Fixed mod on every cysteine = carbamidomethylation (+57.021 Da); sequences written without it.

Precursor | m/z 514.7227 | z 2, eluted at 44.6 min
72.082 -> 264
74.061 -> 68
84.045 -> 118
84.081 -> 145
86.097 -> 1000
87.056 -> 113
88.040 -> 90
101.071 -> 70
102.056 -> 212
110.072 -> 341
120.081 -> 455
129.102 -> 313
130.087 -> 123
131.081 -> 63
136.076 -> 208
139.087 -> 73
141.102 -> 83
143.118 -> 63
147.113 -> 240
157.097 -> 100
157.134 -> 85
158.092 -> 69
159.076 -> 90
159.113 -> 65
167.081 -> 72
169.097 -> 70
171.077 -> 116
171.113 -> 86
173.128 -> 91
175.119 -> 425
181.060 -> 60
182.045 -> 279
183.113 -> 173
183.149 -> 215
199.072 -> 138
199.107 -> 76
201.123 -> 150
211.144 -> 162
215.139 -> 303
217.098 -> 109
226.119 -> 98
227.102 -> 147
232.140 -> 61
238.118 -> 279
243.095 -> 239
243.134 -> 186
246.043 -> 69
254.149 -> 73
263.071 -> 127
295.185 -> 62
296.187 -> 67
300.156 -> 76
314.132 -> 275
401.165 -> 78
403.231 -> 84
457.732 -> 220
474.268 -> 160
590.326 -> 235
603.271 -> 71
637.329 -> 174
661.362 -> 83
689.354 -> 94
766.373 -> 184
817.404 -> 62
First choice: DM(+15.99)EYALDR (prob. 99%)
Calculated mass: 1027.4281 Da | Error: +2.7 ppm | Explained intensity: 30% | Bond coverage: 5 of 7 | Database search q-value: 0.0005
Matched peaks:
72.082 -> 264 [?]
74.061 -> 68 [?]
84.045 -> 118 [imm E-H2O]
84.081 -> 145 [?]
86.097 -> 1000 [imm L/I]
87.056 -> 113 [?]
88.040 -> 90 [a(1)]
101.071 -> 70 [?]
102.056 -> 212 [imm E]
110.072 -> 341 [?]
120.081 -> 455 [?]
129.102 -> 313 [?]
130.087 -> 123 [?]
131.081 -> 63 [?]
136.076 -> 208 [imm Y]
139.087 -> 73 [?]
141.102 -> 83 [?]
143.118 -> 63 [?]
147.113 -> 240 [?]
157.097 -> 100 [?]
157.134 -> 85 [?]
158.092 -> 69 [y(1)-NH3]
159.076 -> 90 [?]
159.113 -> 65 [?]
167.081 -> 72 [?]
169.097 -> 70 [?]
171.077 -> 116 [?]
171.113 -> 86 [?]
173.128 -> 91 [?]
175.119 -> 425 [y(1)]
181.060 -> 60 [?]
182.045 -> 279 [?]
183.113 -> 173 [?]
183.149 -> 215 [?]
199.072 -> 138 [b(2)-CH4SO]
199.107 -> 76 [?]
201.123 -> 150 [?]
211.144 -> 162 [?]
215.139 -> 303 [?]
217.098 -> 109 [?]
226.119 -> 98 [?]
227.102 -> 147 [?]
232.140 -> 61 [?]
238.118 -> 279 [?]
243.095 -> 239 [?]
243.134 -> 186 [?]
246.043 -> 69 [?]
254.149 -> 73 [?]
263.071 -> 127 [b(2)]
295.185 -> 62 [?]
296.187 -> 67 [?]
300.156 -> 76 [int ALD]
314.132 -> 275 [?]
401.165 -> 78 [?]
403.231 -> 84 [y(3)]
457.732 -> 220 [?]
474.268 -> 160 [y(4)]
590.326 -> 235 [?]
603.271 -> 71 [?]
637.329 -> 174 [y(5)]
661.362 -> 83 [?]
689.354 -> 94 [?]
766.373 -> 184 [y(6)]
817.404 -> 62 [?]

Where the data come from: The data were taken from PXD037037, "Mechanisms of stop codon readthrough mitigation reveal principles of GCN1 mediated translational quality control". Organisms in this study: Caenorhabditis elegans and Homo sapiens. Protein cleavage by trypsin. Spectra from Q Exactive HF, fragmentation method HCD.